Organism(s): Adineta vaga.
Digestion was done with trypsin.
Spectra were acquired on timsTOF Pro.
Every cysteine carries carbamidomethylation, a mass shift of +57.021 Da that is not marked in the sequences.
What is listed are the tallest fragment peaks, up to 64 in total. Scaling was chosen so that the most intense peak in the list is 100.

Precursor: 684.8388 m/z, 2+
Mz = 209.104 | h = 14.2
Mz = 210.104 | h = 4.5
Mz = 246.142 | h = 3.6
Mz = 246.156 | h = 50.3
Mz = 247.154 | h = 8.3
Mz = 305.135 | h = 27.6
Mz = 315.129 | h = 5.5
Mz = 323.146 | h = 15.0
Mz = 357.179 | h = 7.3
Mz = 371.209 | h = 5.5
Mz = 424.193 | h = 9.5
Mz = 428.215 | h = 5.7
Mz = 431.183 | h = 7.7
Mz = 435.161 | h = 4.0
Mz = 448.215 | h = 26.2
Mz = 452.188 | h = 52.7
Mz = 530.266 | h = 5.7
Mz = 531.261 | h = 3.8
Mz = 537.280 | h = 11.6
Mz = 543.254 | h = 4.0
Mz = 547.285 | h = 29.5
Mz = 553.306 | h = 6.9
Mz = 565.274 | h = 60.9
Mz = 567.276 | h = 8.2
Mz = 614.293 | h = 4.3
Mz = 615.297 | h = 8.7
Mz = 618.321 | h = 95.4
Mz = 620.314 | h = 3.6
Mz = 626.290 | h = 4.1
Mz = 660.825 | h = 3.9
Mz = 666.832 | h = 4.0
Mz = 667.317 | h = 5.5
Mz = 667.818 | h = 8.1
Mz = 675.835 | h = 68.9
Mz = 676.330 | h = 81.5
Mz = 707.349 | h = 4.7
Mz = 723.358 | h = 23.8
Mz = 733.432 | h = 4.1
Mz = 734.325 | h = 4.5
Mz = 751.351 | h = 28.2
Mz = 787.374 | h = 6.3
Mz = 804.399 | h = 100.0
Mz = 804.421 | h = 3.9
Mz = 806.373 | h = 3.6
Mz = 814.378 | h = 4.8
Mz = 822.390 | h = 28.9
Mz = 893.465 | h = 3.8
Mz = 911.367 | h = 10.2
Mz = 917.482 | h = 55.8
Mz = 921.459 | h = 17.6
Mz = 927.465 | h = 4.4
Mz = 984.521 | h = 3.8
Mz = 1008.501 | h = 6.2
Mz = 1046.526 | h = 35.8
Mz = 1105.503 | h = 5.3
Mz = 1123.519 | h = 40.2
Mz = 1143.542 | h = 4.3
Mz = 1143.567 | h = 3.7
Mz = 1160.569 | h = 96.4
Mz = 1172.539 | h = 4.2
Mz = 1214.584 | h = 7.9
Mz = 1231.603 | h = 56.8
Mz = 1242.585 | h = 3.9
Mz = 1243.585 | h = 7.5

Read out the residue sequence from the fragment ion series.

With m/z 684.8388 and charge 2+, the precursor has a neutral mass of 1367.663 Da.

Beginning at water plus a proton (19.018), read the y ions from the C-terminus:
y2 246.156: +227.138 = possibly A + R, or L/I + N, or Q + V (order not shown)
y4 448.215: +202.059 = possibly A + M, or D + S (order not shown)
y5 547.285: +99.070 = V
y6 618.321: +71.036 = A
y7 804.399: +186.078 = W
y8 917.482: +113.083 = L/I
y9 1046.526: +129.044 = E
y10 1160.569: +114.043 = N
y11 1231.603: +71.034 = A
MH+ minus the last y ion: 137.07 = H

Take a proton (1.007) as the start and read the b series from the N-terminus:
b2 209.104: +208.097 = possibly A + H (order not shown)
b3 323.146: +114.042 = N
b4 452.188: +129.042 = E
b5 565.274: +113.086 = L/I
b6 751.351: +186.077 = W
b7 822.390: +71.039 = A
b8 921.459: +99.069 = V
b9 1008.501: +87.042 = S
b10 1123.519: +115.018 = D
Spacing between the final b ion and MH+ minus water: 227.14 = possibly A + R, or L/I + N, or Q + V (order not shown)

What the steps support is HANELWAVSD[227.138]; they leave the rest open. Read L as L or I.

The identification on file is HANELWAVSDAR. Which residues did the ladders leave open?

227.138 Da is AR, whose residues add up to 227.138.
Peptide mass: 1367.658 Da (calculated).

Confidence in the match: almost certain, 99%
Fragment ions: {"b2": 209.104, "y2": 246.156, "b3-H2O": 305.135, "int(ANE)": 315.129, "b3": 323.146, "int(NEL)": 357.179, "int(LWA)": 371.209, "a4": 424.193, "int(ANEL)": 428.215, "y4-NH3": 431.183, "b4-NH3": 435.161, "y4": 448.215, "b4": 452.188, "a5": 537.280, "int(NELW)": 543.254, "y5": 547.285, "b5": 565.274, "y6": 618.321, "precursor-H2O++": 675.835, "precursor-NH3++": 676.330, "a6": 723.358, "b6-NH3": 734.325, "b6": 751.351, "y7-NH3": 787.374, "y7": 804.399, "b7": 822.390, "a8": 893.465, "y8": 917.482, "b8": 921.459, "b9": 1008.501, "y9": 1046.526, "b10-H2O": 1105.503, "b10": 1123.519, "y10-NH3": 1143.542, "y10": 1160.569, "y11-NH3": 1214.584, "y11": 1231.603}